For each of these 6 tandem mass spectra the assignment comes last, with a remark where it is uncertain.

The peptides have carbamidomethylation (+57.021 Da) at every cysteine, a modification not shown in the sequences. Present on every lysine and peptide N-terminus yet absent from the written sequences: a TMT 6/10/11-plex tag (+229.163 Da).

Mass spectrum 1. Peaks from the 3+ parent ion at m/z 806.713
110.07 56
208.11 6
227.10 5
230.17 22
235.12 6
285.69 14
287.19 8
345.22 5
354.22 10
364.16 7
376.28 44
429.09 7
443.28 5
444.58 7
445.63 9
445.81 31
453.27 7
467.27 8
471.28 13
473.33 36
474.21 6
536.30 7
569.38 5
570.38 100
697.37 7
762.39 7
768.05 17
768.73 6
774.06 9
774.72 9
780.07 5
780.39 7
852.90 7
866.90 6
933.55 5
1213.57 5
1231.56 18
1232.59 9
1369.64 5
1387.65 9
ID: GPSPEGSSSSESS(ph)PEHPPK, probability 0.65; GPSPEGS(ph)SSSESSPEHPPK, probability 0.10; GPSPEGSSSSES(ph)SPEHPPK, probability 0.10; GPSPEGSS(ph)SSESSPEHPPK, probability 0.05
Positional isomers that this scan does not fully resolve.
Protein's organism: Rattus norvegicus
Observed mass: 2417.117 Da
What each peak is for the leading candidate:
110.07,immonium H
227.10,internal-PE
230.17,whole tag
235.12,internal-HP
285.69,y3²⁺
287.19,b1
354.22,y4²⁺
364.16,internal-PEH
376.28,y1
443.28,a3
453.27,b3-H2O
467.27,y6²⁺
471.28,b3
473.33,y2
570.38,y3
697.37,b5
774.06,prec-H3PO4³⁺
1231.56,b11

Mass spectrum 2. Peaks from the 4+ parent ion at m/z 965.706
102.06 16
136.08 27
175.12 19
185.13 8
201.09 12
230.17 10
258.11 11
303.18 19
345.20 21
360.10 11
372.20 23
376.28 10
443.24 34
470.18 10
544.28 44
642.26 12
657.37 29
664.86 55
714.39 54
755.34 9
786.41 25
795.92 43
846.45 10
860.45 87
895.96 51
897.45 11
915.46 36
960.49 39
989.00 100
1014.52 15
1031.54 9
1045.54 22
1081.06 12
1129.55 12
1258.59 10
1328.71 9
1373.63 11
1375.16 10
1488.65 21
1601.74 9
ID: DYRPIPELDVYEAEGLALDDEDVEELTAS(ph)QR, probability 0.99
Chemical formula: C161[13C]4H257N39[15N]O64P
Calculated mass: 3858.7927 Da
Share of listed intensity explained: 95%
Observed mass: 3858.795 Da
Order taken from the database: Y2-D9, L18-E25, T27-A28
What each peak is:
102.06,immonium E
136.08,immonium Y
175.12,y1
185.13,internal-LA
201.09,internal-EA
230.17,whole tag
258.11,internal-AEG
303.18,y2
345.20,b1
360.10,internal-DDE
372.20,y3-H3PO4
443.24,y4-H3PO4
470.18,y3
544.28,y5-H3PO4
642.26,y5
657.37,y6-H3PO4
664.86,b9²⁺
714.39,b10²⁺
755.34,y6
786.41,y7-H3PO4
795.92,b11²⁺
860.45,b12²⁺
895.96,b13²⁺
915.46,y8-H3PO4
960.49,b14²⁺
989.00,b15²⁺
1014.52,y9-H3PO4
1045.54,b16²⁺
1081.06,b17²⁺
1129.55,y10-H3PO4
1258.59,y11-H3PO4
1328.71,b9
1373.63,y12-H3PO4
1488.65,y13-H3PO4
1601.74,y14-H3PO4

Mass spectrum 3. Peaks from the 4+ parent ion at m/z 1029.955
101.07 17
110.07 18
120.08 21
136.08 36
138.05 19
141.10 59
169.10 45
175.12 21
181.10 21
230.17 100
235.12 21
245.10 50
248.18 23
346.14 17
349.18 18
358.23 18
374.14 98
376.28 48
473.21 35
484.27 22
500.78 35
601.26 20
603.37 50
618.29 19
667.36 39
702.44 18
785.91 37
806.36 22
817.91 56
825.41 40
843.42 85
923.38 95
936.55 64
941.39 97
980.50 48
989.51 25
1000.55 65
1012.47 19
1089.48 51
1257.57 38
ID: QGS(ph)GSSQPM(ox)EVQEGYGFGTDDPYSSAEPHVSGM(ox)K, probability 0.45; QGSGS(ph)SQPM(ox)EVQEGYGFGTDDPYSSAEPHVSGM(ox)K, probability 0.15
Positional isomers that this scan does not fully resolve.
Observed mass: 4115.791 Da
What each peak is for the leading candidate:
101.07,immonium Q
110.07,immonium H
120.08,immonium F
136.08,immonium Y
230.17,whole tag
358.23,b1
374.14,internal-PM(ox)E
376.28,y1
473.21,internal-PM(ox)EV
484.27,b3-H3PO4
500.78,y7²⁺
601.26,internal-PM(ox)EVQ
603.37,y4-CH4SO
667.36,y4
702.44,y5-CH4SO
785.91,y13-CH4SO²⁺
817.91,y13²⁺
843.42,b7-H3PO4
923.38,b7-H2O
936.55,y7-CH4SO
941.39,b7
1000.55,y7

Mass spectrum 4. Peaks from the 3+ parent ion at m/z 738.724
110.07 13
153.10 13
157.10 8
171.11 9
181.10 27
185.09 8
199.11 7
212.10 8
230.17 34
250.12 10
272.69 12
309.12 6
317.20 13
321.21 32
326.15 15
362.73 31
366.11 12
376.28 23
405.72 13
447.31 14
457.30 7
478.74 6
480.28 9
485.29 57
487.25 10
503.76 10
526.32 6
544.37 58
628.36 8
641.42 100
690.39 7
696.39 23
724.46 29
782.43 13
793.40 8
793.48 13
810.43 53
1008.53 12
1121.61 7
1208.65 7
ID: SPAPNNPTLSPST(ph)PPAK, probability 0.95
Chemical formula: C89[13C]8H159N22[15N]2O32P
Calculated mass: 2213.1499 Da
Share of listed intensity explained: 85%
Protein's organism: Rattus norvegicus
Observed mass: 2213.150 Da
Order taken from the database: P2-A3, P4-N5, P7-T8, P11-T13
What each peak is:
157.10,internal-SP-CO
171.11,internal-PT-CO
181.10,internal-PT-H2O
185.09,internal-SP
199.11,internal-PT
212.10,internal-PN
230.17,whole tag
272.69,y3²⁺
317.20,b1
321.21,y4²⁺
326.15,internal-PNN
362.73,y5-H3PO4²⁺
366.11,internal-PST(ph)
376.28,y1
447.31,y2
457.30,a3
485.29,b3
503.76,y7²⁺
544.37,y3
641.42,y4
696.39,b5
724.46,y5-H3PO4
782.43,a6
793.40,b6-NH3
810.43,b6
1008.53,b8
1121.61,b9
1208.65,b10

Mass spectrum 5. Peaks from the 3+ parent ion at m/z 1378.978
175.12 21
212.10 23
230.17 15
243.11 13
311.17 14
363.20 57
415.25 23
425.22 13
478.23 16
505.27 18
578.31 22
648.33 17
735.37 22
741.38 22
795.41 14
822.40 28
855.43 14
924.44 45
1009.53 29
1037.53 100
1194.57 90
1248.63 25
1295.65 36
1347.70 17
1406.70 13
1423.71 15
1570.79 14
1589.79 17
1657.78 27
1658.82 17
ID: GQYYGGS(ph)LPNVNQIGSSSMDLSFQTPFQSSGLDTSR, probability 0.99
Chemical formula: C172[13C]4H270N46[15N]O64PS
Calculated mass: 4133.8881 Da
Share of listed intensity explained: 85%
Protein's organism: Rattus norvegicus
Observed mass: 4133.912 Da
Order taken from the database: G1-Q2, S7-L21, S22-Q24, P26-Q28, G31-L32, T34-S35
What each peak is:
175.12,y1
212.10,internal-PN
230.17,whole tag
243.11,internal-NQ
311.17,internal-PNV
363.20,y3
415.25,b2
425.22,internal-PNVN
478.23,y4
578.31,b3
648.33,y6
735.37,y7
741.38,b4
822.40,y8
855.43,b6
924.44,b7-H3PO4
1037.53,b8-H3PO4
1194.57,y11
1248.63,b10-H3PO4
1295.65,y12
1347.70,b11-H3PO4
1589.79,b13-H3PO4
1657.78,y15

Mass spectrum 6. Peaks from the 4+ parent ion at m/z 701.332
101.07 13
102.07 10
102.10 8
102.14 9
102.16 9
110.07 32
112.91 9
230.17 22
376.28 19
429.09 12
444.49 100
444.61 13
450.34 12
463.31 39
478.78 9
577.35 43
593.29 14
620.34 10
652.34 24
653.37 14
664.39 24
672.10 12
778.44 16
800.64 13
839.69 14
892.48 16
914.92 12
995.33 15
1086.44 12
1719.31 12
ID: KM(ox)SGGS(ph)TM(ox)SSGGGNTNNSNSK, probability 0.20; KM(ox)SGGSTM(ox)SS(ph)GGGNTNNSNSK, probability 0.20; KM(ox)SGGSTM(ox)S(ph)SGGGNTNNSNSK, probability 0.20; KM(ox)S(ph)GGSTM(ox)SSGGGNTNNSNSK, probability 0.15
Positional isomers that this scan does not fully resolve.
Observed mass: 2801.299 Da
What each peak is for the leading candidate:
230.17,whole tag
376.28,y1
463.31,y2
577.35,y3
593.29,b7-H2O²⁺
664.39,y4
778.44,y5
892.48,y6

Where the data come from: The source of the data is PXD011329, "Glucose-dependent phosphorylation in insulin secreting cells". The specimen is from Rattus norvegicus. RIPA lysis, TCEP reduction, iodoacetamide alkylation, methanol/chloroform precipitation, trypsin/LysC digestion, TMT10plex labelling and pooling, TiO2 phosphopeptide enrichment; nano RP-LC MS/MS on an LTQ Orbitrap Elite with C18 PepMap columns. Digestion enzyme: trypsin. The mass spectrometer used for acquisition was LTQ Orbitrap Elite.